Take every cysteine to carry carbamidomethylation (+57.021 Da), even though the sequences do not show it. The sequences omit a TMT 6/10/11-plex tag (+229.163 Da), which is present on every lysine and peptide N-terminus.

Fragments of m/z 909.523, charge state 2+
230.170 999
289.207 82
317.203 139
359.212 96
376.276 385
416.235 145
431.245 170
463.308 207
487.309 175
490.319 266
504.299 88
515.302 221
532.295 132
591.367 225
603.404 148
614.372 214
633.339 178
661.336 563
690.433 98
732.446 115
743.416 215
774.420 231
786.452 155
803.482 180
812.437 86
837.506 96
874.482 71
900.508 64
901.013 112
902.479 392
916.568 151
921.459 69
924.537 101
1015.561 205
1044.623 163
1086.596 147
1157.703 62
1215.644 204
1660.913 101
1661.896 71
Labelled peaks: 376.276 is y1, 490.319 is y2, 603.404 is y3, 732.446 is y4, 803.482 is y5, 916.568 is y6, 1044.623 is y7, 1157.703 is y8, 317.203 is b1, 431.245 is b2, 532.295 is b3, 661.336 is b4, 774.420 is b5, 902.479 is b6, 1015.561 is b7, 1086.596 is b8, 1215.644 is b9, 786.452 is y5-NH3, 289.207 is a1, 504.299 is a3, 633.339 is a4, 874.482 is a6, 901.013 is precursor-NH3²⁺, 230.170 is cleaved tag
Peptide: SNTEIQLAEINK
Conf.: 99%
Modified residues: only the fixed ones | Elemental formula: C73[13C]8H138N18[15N]2O26 | Theoretical neutral mass: 1817.0300 Da | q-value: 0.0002 | From protein: E3 ubiquitin-protein ligase DZIP3 (Dzip3, Q7TPV2) | Location: 625-636 | Species: Mus musculus | Measured neutral mass: 1817.031 Da

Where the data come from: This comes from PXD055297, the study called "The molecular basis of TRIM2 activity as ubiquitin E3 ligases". Species listed for the study: Homo sapiens and Mus musculus. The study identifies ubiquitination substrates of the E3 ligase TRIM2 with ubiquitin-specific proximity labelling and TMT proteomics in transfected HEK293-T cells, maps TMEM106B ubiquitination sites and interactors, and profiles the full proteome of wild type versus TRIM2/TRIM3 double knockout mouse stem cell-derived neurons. Lysis, reduction/alkylation, SP3 trypsin digestion, TMT isobaric labelling, pooling, offline high pH reversed-phase fractionation; nanoLC C18 with DDA on Orbitrap Fusion Lumos, positive mode. Proteins were subjected to digestion with trypsin. Spectra were acquired by HCD fragmentation.